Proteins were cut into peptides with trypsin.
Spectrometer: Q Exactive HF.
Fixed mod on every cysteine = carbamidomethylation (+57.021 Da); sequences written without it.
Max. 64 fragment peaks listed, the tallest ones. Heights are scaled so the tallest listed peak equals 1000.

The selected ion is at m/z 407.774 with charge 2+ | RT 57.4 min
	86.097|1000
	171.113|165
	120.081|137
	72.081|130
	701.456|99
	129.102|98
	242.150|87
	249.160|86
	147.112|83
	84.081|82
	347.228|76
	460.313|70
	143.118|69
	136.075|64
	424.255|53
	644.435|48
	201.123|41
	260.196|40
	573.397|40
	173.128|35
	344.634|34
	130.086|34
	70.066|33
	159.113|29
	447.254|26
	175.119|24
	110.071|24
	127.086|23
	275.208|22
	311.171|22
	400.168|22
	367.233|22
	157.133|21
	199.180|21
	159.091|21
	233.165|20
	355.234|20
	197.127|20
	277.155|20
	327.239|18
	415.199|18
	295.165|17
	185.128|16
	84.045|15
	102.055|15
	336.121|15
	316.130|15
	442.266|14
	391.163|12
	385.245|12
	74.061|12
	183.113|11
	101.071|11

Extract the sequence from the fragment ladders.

The 2+ precursor at m/z 407.774 corresponds to a neutral mass of 813.533 Da.

y ladder, read from the C-terminal end, beginning with water plus a proton (19.018):
y1 147.112: +128.094 = K
y2 260.196: +113.084 = L/I
y3 347.228: +87.032 = S
y4 460.313: +113.085 = L/I
y5 573.397: +113.084 = L/I
y6 644.435: +71.038 = A
y7 701.456: +57.021 = G
Beyond the last y ion, up to the whole peptide (MH+): 113.08 = L/I

For the b series, read from the N-terminus and start from a proton (1.007):
b2 171.113: +170.106 = possibly A + V, or G + L/I (order not shown)
b3 242.150: +71.037 = A
b4 355.234: +113.084 = L/I

The peptide that matches is LGALLSIK, with a calculated mass of 813.532 Da. The steps do not tell L from I, so the letters chosen there are not shown by the ladders.

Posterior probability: 99%
Assignments:
imm(L/I) 86.097
b2 171.113
y7 701.456
y1-H2O 129.102
b3 242.150
y1 147.112
imm(K-NH3) 84.081
y3 347.228
y4 460.313
a2 143.118
y6 644.435
int. LS 201.123
y2 260.196
y5 573.397
int. LS-CO 173.128
y1-NH3 130.086
int. AL-CO 157.133
b4 355.234
a4 327.239
int. AL 185.128
int. ALLS 385.245
int. LS-H2O 183.113